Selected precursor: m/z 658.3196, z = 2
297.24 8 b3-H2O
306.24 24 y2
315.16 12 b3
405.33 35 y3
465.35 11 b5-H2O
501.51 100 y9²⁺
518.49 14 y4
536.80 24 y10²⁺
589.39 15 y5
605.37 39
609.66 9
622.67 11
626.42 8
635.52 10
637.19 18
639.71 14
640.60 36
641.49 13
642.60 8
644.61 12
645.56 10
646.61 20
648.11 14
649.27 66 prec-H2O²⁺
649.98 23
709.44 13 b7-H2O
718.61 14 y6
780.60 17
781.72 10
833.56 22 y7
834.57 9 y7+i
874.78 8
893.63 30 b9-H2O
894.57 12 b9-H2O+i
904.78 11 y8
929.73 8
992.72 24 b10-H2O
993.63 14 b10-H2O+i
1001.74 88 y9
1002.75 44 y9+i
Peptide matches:
1. ENAPADEALVMR [0.99]
PTMs: none
Elemental formula: C54H90N16O20S
Precursor mass error: +0.6 ppm
Explained intensity: 67%
Bonds covered: 9 of 11

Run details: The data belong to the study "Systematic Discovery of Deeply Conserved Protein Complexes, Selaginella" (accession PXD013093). The sample is from Selaginella moellendorffii. enzyme=trypsin. Data acquired on Orbitrap Fusion Lumos. MS2 resolution: low (0.5 m/z tolerance).